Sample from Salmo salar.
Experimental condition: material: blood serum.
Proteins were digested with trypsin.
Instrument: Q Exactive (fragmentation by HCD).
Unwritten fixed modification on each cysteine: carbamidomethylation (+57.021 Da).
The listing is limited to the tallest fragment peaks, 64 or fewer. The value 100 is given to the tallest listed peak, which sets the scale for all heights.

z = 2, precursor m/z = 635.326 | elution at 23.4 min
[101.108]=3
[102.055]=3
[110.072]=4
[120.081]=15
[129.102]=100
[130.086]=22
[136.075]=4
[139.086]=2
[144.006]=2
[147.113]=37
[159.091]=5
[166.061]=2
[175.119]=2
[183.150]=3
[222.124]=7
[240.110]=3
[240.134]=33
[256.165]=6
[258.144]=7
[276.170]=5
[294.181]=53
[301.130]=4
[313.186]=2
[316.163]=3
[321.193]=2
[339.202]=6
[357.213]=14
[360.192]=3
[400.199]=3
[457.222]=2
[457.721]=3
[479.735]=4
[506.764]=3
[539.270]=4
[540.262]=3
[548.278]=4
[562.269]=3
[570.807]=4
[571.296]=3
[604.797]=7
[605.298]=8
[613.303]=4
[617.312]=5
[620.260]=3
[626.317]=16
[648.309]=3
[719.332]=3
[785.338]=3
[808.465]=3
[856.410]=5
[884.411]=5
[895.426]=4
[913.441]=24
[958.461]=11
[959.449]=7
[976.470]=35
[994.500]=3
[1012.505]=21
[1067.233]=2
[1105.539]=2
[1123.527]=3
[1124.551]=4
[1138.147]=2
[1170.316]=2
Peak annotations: 129.102 y1-H2O, 294.181 y2, 147.113 y1, 976.470 b9, 240.134 b2-H2O, 913.441 y8, 130.086 y1-NH3, 1012.505 y9, 626.317 prec-H2O++, 120.081 imm(F), 357.213 b3, 958.461 b9-H2O, 959.449 b9-NH3, 258.144 b2, 339.202 b3-H2O, 276.170 y2-H2O, 856.410 y7, 570.807 y10++, 479.735 b9-H2O++, 895.426 y8-H2O, 101.108 imm(K), 506.764 y9++, 102.055 a1, 562.269 b10++, 1123.527 b10, 994.500 y9-H2O, 1105.539 b10-H2O, 457.222 y8++
Candidate: EKVGPLTNDFK plus a sodium ion in place of a proton (+21.982 Da), site not determined
Probability: 90%
Source protein: Apolipoprotein A-I (APOA1, B5XBH3); Species: Salmo salar; Neutral mass: 1268.637 Da